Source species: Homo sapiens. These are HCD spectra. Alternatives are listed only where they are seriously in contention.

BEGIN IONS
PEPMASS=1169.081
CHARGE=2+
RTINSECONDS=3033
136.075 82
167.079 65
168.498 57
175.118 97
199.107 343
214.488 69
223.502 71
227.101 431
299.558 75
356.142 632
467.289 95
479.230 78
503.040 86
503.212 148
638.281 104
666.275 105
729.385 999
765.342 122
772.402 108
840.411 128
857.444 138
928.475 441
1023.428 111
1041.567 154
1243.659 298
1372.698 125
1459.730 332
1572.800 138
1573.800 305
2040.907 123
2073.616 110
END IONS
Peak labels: 175.12 is y1 +R, 729.39 is y6, 857.44 is y7 +Q, 928.48 is y8 +A, 1041.57 is y9 +L, 1243.66 is y11 +TT, 1372.70 is y12 +E, 1459.73 is y13 +S, 227.10 is b2 +PE, 356.14 is b3 +E, 503.21 is b4 +F, 666.28 is b5 +Y, 765.34 is b6 +V, 840.41 is y7-NH3, 199.11 is a2, 638.28 is a5, 136.08 is imm Y
Possible peptides:
1) PEEFYVLSETTLAQPQSLER (99%)
Formula: C104H161N25O36
Calculated mass: 2336.1536 Da
Share of listed intensity explained: 76%
Cleavages seen: 13 of 19
Protein's organism: Homo sapiens
Measured neutral mass: 2336.147 Da
Order not shown by the fragments: P1-E2, P15-E19